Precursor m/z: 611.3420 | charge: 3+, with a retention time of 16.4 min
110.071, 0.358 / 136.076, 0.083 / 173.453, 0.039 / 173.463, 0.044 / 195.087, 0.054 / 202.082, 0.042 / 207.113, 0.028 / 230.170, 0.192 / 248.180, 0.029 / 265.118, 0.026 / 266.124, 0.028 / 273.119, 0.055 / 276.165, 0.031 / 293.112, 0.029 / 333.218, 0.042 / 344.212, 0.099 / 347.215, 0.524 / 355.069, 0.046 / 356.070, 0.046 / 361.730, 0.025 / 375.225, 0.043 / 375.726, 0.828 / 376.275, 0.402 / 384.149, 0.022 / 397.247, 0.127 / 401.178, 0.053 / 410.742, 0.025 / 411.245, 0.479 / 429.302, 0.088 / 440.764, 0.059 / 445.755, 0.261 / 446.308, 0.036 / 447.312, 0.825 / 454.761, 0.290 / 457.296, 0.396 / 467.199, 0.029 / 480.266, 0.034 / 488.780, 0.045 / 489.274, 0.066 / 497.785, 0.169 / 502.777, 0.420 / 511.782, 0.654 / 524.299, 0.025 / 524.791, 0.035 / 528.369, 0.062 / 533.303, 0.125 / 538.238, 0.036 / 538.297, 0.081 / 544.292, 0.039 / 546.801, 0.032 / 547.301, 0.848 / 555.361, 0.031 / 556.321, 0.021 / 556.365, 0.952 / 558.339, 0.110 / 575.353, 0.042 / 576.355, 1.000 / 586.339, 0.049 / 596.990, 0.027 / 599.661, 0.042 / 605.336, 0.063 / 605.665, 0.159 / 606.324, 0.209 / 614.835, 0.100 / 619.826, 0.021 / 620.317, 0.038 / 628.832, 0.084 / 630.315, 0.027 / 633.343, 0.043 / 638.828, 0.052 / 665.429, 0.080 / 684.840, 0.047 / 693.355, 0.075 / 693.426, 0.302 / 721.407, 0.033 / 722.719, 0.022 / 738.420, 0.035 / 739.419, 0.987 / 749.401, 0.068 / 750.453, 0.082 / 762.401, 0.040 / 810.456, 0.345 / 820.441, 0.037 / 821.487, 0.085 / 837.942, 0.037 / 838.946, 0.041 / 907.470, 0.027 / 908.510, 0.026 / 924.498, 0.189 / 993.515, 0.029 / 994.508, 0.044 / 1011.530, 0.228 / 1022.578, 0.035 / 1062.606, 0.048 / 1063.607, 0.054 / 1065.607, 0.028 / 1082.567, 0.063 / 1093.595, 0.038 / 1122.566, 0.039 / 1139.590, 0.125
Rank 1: (tmt)-NIVHGASNAYEAK(tmt), very high, 99%
PTMs: a TMT 6/10/11-plex tag on the N-terminus and a TMT 6/10/11-plex tag on K13
Formula: C75[13C]8H132N20[15N]2O24
Error: +2.6 ppm
Explained intensity: 84%
Bonds covered: 12 of 12
Protein: Thioredoxin domain-containing protein 3 (NME8, Q8N427)
Location: 563-575
Taxon: Homo sapiens
Annotated peaks: 376.275: y1, 447.312: y2, 576.355: y3, 739.419: y4, 810.456: y5, 924.498: y6, 1011.530: y7, 1082.567: y8, 1139.590: y9, 638.828: y10++, 344.212: b1, 457.296: b2, 556.365: b3, 693.426: b4, 347.215: b4++, 375.726: b5++, 821.487: b6, 411.245: b6++, 908.510: b7, 454.761: b7++, 511.782: b8++, 1093.595: b9, 547.301: b9++, 628.832: b10++, 693.355: b11++, 558.339: y3-H2O, 721.407: y4-H2O, 907.470: y6-NH3, 993.515: y7-H2O, 994.508: y7-NH3, 1122.566: y9-NH3, 630.315: y10-NH3++, 445.755: b7-H2O++, 502.777: b8-H2O++, 538.297: b9-H2O++, 619.826: b10-H2O++, 620.317: b10-NH3++, 684.840: b11-NH3++, 429.302: a2, 528.369: a3, 665.429: a4, 605.336: p-H2O+++, 605.665: p-NH3+++, 195.087: HG internal, 202.082: SN internal, 265.118: YE-CO internal, 266.124: HGA internal, 273.119: ASN internal, 293.112: YE internal, 110.071: imm. H, 136.076: imm. Y, 230.170: whole tag

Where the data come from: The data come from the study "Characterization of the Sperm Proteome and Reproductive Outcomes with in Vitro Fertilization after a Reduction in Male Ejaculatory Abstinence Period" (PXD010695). Taxon: Homo sapiens. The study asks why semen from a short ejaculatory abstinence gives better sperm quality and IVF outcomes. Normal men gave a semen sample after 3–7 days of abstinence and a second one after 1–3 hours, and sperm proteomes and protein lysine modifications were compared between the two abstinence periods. Conditions of this sample: material: sperm from semen; clinical group: normal. Proteolysis: trypsin. Setup: Orbitrap Fusion, HCD.